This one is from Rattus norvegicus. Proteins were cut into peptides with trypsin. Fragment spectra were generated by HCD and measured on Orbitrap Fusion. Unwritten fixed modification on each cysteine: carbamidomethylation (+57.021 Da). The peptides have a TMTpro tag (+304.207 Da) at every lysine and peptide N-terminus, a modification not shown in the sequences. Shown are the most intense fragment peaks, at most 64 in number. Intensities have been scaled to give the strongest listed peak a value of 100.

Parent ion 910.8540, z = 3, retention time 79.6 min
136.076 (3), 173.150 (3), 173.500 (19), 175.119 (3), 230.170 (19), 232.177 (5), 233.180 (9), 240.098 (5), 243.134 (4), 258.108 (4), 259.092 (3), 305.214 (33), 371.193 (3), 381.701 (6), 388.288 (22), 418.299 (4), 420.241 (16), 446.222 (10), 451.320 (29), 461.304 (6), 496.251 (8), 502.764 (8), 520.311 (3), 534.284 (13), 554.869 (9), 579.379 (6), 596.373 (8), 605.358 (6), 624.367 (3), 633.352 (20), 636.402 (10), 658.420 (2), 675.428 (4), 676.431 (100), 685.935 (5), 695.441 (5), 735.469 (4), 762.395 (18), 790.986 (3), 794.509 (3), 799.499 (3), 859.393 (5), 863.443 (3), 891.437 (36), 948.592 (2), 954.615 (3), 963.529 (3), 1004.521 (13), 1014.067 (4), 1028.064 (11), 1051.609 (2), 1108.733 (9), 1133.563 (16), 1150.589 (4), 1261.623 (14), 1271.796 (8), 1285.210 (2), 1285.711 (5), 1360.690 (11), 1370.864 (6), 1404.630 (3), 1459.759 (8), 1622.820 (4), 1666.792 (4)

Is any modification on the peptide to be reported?
No modification to report.

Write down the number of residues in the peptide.
15 amino acid residues.

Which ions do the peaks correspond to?
y3 676.431, b5 891.437, tag ion 305.214, y1 451.320, b3 633.352, b4 762.395, b1 420.241, b7 1133.563, b8 1261.623, b6 1004.521, b2 534.284, b12^2 1028.064, b9 1360.690, y5^2 636.402, y4^2 554.869, y4 1108.733, y5 1271.796, int(YK) 596.373, b10 1459.759, y2 579.379, y6 1370.864, a3 605.358, int(VYK) 695.441, y6^2 685.935, int(EQ-H2O) 240.098, int(EQ) 258.108, int(EL) 243.134, b11 1622.820, y7^2 735.469, y8^2 799.499, int(VVYK) 794.509, int(EE) 259.092, int(LEQ) 371.193, a5 863.443, imm Y 136.076, y8-NH3^2 790.986, y3-H2O 658.420

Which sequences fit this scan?
DNVEELEQVVYKPQK (99%)